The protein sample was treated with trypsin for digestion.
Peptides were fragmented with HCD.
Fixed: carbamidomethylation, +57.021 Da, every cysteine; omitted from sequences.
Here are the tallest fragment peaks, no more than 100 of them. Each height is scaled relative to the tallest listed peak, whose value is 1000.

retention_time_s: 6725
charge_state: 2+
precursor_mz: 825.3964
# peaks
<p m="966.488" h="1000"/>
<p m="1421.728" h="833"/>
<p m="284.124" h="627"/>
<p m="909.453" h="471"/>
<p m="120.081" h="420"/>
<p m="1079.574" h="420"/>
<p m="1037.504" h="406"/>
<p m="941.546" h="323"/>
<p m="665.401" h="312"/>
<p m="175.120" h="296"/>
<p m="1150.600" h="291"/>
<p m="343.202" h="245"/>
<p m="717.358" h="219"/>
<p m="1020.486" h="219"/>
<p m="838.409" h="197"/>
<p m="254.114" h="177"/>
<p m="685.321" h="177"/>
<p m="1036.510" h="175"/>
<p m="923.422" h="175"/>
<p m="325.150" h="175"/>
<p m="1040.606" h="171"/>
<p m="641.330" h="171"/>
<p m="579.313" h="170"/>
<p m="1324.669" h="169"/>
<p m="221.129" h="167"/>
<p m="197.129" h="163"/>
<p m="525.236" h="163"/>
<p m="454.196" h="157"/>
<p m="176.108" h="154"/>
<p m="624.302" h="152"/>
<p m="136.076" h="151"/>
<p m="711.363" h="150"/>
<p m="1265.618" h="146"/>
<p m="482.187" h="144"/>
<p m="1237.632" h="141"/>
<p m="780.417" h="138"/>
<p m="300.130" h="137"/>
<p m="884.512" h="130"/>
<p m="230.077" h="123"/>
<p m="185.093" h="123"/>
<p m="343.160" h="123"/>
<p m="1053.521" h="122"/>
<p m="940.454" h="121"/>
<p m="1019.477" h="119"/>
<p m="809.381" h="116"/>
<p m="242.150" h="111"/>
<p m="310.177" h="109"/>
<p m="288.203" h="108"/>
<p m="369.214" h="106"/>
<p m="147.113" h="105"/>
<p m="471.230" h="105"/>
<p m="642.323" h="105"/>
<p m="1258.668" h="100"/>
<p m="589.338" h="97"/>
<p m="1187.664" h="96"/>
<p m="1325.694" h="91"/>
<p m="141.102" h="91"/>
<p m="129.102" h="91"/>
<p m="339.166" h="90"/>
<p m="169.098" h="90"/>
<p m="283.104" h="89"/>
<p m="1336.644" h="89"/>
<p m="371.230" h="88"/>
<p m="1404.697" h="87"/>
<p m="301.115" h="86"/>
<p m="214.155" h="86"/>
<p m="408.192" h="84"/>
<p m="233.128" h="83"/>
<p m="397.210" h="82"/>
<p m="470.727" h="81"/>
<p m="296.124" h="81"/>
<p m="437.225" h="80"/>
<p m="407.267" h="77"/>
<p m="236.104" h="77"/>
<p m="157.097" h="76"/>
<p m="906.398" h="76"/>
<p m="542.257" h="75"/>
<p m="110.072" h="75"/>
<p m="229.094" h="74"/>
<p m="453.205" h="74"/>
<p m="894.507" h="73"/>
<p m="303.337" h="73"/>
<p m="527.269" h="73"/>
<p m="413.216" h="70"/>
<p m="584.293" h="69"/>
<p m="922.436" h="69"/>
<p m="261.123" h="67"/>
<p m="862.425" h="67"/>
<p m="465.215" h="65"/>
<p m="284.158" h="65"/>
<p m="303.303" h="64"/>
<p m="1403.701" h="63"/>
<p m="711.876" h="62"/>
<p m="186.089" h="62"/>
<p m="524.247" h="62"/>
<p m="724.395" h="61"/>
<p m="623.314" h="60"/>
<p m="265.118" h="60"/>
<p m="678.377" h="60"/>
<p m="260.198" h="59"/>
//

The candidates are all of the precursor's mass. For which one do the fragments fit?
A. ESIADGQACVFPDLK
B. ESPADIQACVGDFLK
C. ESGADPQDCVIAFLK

Option B. Compare the matched b and y ions: 3 for A, 12 for B and 4 for C.

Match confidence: high
Labelled peaks: 120.08 F immonium, 129.10 y1-H2O, 147.11 y1, 260.20 y2, 284.12 internal-PAD, 296.12 b3-H2O, 397.21 internal-PADI, 407.27 y3, 482.19 b5-H2O, 579.31 y5, 624.30 y11-H2O++, 678.38 y6, 717.36 y13++, 838.41 y7, 909.45 y8, 1020.49 y9-NH3, 1037.50 y9, 1150.60 y10, 1265.62 y11, 1336.64 y12